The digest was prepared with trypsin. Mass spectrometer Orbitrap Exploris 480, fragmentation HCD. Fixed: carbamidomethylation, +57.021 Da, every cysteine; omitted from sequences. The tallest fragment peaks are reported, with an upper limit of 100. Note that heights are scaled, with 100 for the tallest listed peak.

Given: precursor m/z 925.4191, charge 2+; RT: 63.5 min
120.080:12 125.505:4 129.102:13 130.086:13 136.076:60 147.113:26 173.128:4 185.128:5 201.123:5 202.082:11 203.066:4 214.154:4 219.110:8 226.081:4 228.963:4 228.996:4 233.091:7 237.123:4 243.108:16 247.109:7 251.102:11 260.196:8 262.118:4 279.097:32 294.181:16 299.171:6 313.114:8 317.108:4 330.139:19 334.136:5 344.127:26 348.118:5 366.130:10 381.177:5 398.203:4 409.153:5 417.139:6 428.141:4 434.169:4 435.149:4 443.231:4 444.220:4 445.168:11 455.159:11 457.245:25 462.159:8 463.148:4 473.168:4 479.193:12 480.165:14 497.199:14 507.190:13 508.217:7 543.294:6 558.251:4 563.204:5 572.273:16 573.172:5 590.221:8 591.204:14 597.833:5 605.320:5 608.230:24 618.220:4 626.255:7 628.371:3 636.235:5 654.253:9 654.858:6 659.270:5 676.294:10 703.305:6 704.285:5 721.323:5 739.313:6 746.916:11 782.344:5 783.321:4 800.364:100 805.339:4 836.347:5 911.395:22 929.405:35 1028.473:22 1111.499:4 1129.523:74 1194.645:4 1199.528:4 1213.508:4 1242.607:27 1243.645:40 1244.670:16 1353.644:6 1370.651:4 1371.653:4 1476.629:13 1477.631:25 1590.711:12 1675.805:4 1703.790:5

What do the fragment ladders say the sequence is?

The precursor ion (m/z 925.4191, charge 2+) has a neutral mass of 1848.824 Da.

y series (read from the C-terminus; start 19.018, water plus a proton):
y1 147.113: +128.095 = K
y2 294.181: +147.068 = F
y3 457.245: +163.064 = Y
y4 572.273: +115.028 = D
y5 703.305: +131.032 = M
y6 800.364: +97.059 = P
y7 929.405: +129.041 = E
y8 1028.473: +99.068 = V
y9 1129.523: +101.050 = T
y10 1242.607: +113.084 = L/I
Gap from the last y ion to MH+: 607.22 = a gap (residues unknown)

b series, N-terminal end first, starting from the mass of a proton (1.007):
b2 279.097: +278.090 = a gap that could be D + Y, or F + M, or M + M(+15.99)
b3 366.130: +87.033 = S
b5 608.230: +242.100 = a gap that could be N + Q

Combined: (278.090 Da)S(242.100 Da)LTVEPMDYFK. These steps give only the mass of each gap. L = Leu or Ile.

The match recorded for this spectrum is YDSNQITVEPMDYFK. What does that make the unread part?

The gap of 278.090 is YD, calculated 278.090.
The gap of 242.100 is NQ, calculated 242.102.
Total: 1848.824 Da calculated, 1848.824 Da from the precursor.

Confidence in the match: 99%
Interpreted peaks: y1 at 147.113; y2 at 294.181; y3 at 457.245; y4 at 572.273; y5 at 703.305; y6 at 800.364; y7 at 929.405; y8 at 1028.473; y9 at 1129.523; y10 at 1242.607; b2 at 279.097; b3 at 366.130; b5 at 608.230; y1-H2O at 129.102; y1-NH3 at 130.086; y7-H2O at 911.395; y11-NH3 at 1353.644; b3-H2O at 348.118; b4-H2O at 462.159; b4-NH3 at 463.148; b5-H2O at 590.221; b5-NH3 at 591.204; b6-NH3 at 704.285; b7-NH3 at 805.339; a2 at 251.102; int. TV-CO at 173.128; int. TV at 201.123; int. SN at 202.082; int. DS at 203.066; int. NQ at 243.108; int. DSN at 317.108; int. SNQ at 330.139; int. PMD at 344.127; int. DSNQ at 445.168; int. EPMD at 473.168; int. PMDY at 507.190; imm(F) at 120.080; imm(Y) at 136.076